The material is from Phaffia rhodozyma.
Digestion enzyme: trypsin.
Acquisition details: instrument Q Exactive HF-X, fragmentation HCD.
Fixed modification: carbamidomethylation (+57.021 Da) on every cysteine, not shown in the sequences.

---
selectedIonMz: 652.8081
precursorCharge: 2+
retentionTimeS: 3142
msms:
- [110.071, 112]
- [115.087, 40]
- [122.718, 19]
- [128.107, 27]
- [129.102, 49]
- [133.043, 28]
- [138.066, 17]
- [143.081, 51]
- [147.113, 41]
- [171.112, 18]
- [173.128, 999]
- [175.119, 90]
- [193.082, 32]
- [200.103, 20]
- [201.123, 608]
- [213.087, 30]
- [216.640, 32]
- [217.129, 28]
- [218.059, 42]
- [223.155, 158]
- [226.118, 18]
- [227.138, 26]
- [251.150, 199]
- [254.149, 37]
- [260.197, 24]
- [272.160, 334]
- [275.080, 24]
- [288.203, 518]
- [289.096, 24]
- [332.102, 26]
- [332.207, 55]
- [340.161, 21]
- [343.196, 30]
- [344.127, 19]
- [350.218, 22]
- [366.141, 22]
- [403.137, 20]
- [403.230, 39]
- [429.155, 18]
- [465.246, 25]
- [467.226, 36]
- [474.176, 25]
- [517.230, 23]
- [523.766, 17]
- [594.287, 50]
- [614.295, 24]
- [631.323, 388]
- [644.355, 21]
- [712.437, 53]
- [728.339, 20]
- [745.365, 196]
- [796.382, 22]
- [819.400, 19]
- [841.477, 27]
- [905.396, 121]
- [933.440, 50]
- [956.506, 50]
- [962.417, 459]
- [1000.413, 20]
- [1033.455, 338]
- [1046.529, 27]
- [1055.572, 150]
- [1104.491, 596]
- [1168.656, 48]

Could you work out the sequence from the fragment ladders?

With m/z 652.8081 and charge 2+, the precursor has a neutral mass of 1303.602 Da.

Beginning at water plus a proton (19.018), read the y ions from the C-terminus:
y1 175.119: +156.101 = R
y2 288.203: +113.084 = L/I
y3 403.230: +115.027 = D
y5 631.323: +228.093 = a gap (could be D + L/I, or E + V, or M + P, or N + N, in either order)
y6 745.365: +114.042 = N
y7 905.396: +160.031 = C(+57.02)
y8 962.417: +57.021 = G
y9 1033.455: +71.038 = A
y10 1104.491: +71.036 = A
Gap between the last y ion and the whole peptide (MH+): 200.12 = a gap (could be L/I + S, or T + V, in either order)

b ions: N-terminus first, starting mass one proton (1.007):
b2 201.123: +200.116 = a gap (could be L/I + S, or T + V, in either order)
b3 272.160: +71.037 = A
b4 343.196: +71.036 = A

Sequence with mass gaps: (200.116 Da)AAGCN(228.093 Da)DLR. L stands for leucine or isoleucine, which have the same mass.

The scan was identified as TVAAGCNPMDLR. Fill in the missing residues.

- TV: calculated 200.116, observed 200.116
- PM: calculated 228.093, observed 228.093
The peptide's calculated mass is 1303.601 Da.

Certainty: 99%
Assigned peaks:
173.13: a2
201.12: b2
1104.49: y10
288.20: y2
962.42: y8
631.32: y5
1033.46: y9
272.16: b3
745.37: y6
905.40: y7
175.12: y1
143.08: int(AA)
218.06: int(GC)
115.09: int(AA-CO)
403.23: y3
254.15: b3-H2O
343.20: b4
133.04: Imm-C(cam)
332.10: int(GCN)
289.10: int(AGC)
275.08: int(CN)
614.30: y5-NH3
517.23: y9 2+
728.34: y6-NH3
200.10: int(AAG)
403.14: int(AGCN)
344.13: int(PMD)
171.11: int(VA)
429.16: int(GCNP)